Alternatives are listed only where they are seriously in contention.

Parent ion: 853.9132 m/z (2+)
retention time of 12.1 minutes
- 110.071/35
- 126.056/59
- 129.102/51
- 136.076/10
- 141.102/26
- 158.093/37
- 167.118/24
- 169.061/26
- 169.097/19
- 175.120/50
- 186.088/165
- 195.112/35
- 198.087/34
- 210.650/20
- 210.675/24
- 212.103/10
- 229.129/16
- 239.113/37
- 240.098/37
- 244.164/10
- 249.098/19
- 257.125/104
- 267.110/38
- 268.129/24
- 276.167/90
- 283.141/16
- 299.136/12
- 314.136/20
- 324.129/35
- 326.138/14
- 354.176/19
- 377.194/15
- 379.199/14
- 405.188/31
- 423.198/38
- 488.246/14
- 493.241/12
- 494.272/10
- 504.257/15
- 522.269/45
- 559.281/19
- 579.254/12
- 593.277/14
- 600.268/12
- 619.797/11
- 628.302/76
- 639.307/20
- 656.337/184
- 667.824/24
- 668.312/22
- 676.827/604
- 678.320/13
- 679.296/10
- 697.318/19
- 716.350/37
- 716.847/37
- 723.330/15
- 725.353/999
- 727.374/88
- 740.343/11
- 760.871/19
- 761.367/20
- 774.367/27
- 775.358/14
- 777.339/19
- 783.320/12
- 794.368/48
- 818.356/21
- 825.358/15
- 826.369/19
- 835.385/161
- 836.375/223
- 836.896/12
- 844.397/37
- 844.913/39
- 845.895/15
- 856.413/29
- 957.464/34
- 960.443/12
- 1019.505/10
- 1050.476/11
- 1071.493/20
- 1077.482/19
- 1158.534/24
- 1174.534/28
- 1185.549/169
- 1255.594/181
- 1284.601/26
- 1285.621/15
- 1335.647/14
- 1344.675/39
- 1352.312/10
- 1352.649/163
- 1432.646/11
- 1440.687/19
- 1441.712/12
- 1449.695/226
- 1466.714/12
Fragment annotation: 175.120 = y_1+ +R | 488.246 = y_4+ +PSE | 774.367 = y_7+ +NAT | 960.443 = y_9+ +AD | 1185.549 = y_11+ +PQ | 593.277 = y_11++ | 1284.601 = y_12+ +V | 1440.687 = y_14+ +GV | 267.110 = b_2+ +EH | 324.129 = b_3+ +G | 423.198 = b_4+ +V | 522.269 = b_5+ +V | 158.093 = y_1-NH3+ | 249.098 = b_2-H2O+ | 405.188 = b_4-H2O+ | 504.257 = b_5-H2O+ | 239.113 = a_2+ | 494.272 = a_5+ | 844.913 = prec-H2O++ | 110.071 = imm(H)
Rank 1: EHGVVPQADNATPSER (probable, 90%)
Error: +5.8 ppm; From protein: DnaJ homolog subfamily C member 2 (DNAJC2, Q99543); Protein's organism: Homo sapiens; Residues whose order the peaks leave open: E1-H2, P6-Q7, A8-D9, N10-T12, P13-E15

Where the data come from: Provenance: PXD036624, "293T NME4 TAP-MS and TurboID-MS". Source organism: Homo sapiens. Stable HEK293T cells expressing SFB-tagged or TurboID-fused NME4; membrane and soluble fractions pooled; affinity purification (TAP or streptavidin); SDS-PAGE gel bands in-gel trypsin digested; nano reverse-phase C18 LC-MS/MS on an Orbitrap. Sample conditions: strain: HEK293T; material: cells; treatment: bait: NME4. Cleaved with trypsin. Measured on Q Exactive HF (HCD).